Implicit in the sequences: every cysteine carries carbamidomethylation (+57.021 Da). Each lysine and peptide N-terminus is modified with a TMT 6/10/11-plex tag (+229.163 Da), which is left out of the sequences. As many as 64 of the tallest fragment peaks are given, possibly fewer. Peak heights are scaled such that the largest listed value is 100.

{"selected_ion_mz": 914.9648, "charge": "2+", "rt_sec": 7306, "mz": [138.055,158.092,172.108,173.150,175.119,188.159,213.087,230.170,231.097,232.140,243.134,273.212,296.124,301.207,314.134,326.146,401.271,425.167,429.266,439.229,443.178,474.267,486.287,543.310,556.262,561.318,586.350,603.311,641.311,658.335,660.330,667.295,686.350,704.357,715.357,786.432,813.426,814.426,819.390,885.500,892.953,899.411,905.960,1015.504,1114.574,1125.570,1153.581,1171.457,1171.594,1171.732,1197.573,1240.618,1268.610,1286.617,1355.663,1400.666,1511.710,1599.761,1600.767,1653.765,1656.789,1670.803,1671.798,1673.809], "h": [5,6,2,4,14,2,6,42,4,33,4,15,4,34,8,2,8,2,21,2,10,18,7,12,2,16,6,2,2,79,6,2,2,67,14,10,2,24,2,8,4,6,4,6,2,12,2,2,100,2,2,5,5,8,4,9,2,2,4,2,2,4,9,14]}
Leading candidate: AQGGDGVVPDTELEGR
Certainty: 99%
Molecular formula: C73[13C]4H126N21[15N]O29
Calculated mass: 1827.9166 Da
Mass error: -0.8 ppm
Share of listed intensity explained: 85%
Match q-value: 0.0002
Protein's organism: Homo sapiens
Order not fixed by the main ion series: V8-P9, L13-E14
Assigned peaks:
158.092  y_1-NH3
175.119  y_1
213.087  int. PD
230.170  tag ion
231.097  int. TE
232.140  y_2
243.134  int. EL
273.212  a_1
296.124  int. PDT-H2O
301.207  b_1
314.134  int. PDT
401.271  a_2
429.266  b_2
443.178  int. PDTE
474.267  y_4
486.287  b_3
543.310  b_4
556.262  int. PDTEL
603.311  y_5
641.311  b_5-NH3
658.335  b_5
686.350  y_6-H2O
704.357  y_6
715.357  b_6
786.432  a_7
814.426  b_7
819.390  y_7
899.411  y_8-NH3
905.960  p-H2O^2
1015.504  y_9
1114.574  y_10
1125.570  b_10
1153.581  y_11-H2O
1171.594  y_11
1268.610  y_12-H2O
1286.617  y_12
1355.663  b_12
1400.666  y_14
1511.710  y_15-NH3

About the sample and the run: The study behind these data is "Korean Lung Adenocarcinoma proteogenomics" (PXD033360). In terms of species, the sample is from Homo sapiens. Sample conditions: material: lung tissue; clinical group: never-smoker lung adenocarcinoma without EGFR or ALK alteration; extract: tryptic peptides, high-pH reversed-phase fraction, global proteome; fraction: 1. For digestion, trypsin was used. Fragmentation: HCD; instrument: Q Exactive.